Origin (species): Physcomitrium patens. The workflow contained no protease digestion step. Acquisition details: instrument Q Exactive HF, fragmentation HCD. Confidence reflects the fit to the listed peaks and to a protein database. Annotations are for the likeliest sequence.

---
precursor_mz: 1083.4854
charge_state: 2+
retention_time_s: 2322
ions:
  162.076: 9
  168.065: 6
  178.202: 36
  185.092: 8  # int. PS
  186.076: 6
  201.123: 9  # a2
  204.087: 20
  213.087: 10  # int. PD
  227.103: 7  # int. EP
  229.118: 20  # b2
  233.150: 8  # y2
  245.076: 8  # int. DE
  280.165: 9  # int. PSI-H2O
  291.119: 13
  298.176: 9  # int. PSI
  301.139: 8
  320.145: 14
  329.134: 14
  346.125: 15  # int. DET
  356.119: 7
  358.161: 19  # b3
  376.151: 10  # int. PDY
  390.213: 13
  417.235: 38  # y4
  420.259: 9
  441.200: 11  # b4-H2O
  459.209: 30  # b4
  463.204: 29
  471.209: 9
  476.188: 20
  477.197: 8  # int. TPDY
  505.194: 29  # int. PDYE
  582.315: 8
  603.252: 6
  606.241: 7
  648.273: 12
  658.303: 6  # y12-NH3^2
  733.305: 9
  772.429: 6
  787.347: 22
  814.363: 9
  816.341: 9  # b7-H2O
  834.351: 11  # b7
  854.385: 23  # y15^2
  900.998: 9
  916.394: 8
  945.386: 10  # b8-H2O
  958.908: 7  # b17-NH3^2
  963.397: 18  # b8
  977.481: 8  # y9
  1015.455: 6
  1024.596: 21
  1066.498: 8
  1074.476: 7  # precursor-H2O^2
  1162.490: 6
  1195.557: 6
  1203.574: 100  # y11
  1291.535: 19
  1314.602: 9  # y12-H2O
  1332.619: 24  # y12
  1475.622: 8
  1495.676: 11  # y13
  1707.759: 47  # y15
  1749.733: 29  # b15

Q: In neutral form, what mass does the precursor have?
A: Subtract 1.00728 from the m/z and multiply the result by 2: 2164.956 Da.

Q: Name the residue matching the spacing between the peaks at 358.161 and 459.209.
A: Measured gap 101.048 versus residue mass 101.048: a match to threonine (T).

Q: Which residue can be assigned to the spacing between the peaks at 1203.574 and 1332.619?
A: The observed gap, 129.045, agrees with the residue mass of glutamate (E), 129.043.

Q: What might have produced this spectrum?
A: LDETPDYEPESKTDEPSIT
Certainty: very strong

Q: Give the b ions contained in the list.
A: b2, b3, b4, b7, b8 and b15.

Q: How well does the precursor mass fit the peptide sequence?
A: Theoretical m/z 1083.4841; mass error +1.2 ppm.